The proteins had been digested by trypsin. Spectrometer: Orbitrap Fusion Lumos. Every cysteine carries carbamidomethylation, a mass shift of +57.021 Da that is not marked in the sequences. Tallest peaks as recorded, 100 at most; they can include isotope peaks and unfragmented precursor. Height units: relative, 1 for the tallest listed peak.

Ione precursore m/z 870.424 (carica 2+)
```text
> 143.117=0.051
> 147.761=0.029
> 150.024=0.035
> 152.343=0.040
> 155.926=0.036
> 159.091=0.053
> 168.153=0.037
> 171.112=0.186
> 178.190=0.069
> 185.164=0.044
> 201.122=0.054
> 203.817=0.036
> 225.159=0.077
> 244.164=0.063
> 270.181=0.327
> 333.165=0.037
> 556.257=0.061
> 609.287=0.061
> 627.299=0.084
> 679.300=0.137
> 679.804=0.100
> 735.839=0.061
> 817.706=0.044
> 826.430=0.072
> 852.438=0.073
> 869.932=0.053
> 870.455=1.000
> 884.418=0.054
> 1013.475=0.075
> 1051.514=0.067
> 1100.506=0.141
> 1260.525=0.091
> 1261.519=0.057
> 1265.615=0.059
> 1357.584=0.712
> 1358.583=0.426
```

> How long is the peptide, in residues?
The peptide has 15 residues.

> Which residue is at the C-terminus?
Arginine, R.

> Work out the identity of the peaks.
884.418 [y7], 1013.475 [y8], 1100.506 [y9], 1260.525 [y10], 1357.584 [y11], 679.300 [y11^2+], 735.839 [y12^2+], 171.112 [b2], 270.181 [b3], 143.117 [a2], 679.804 [y11^2+ iso1], 1261.519 [y10 iso1], 1358.583 [y11 iso1]

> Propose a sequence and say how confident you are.
VAVLPCSESTTCLFR
ID confidence: 99%

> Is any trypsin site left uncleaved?
Zero missed sites.

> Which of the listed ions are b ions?
b2 and b3.

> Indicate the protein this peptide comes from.
Protein KIBRA (WWC1, Q8IX03), residues 700 to 714.

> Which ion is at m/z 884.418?
The ion observed at m/z 884.418 is y7. It represents the last 7 residues (STTCLFR), charge 1+.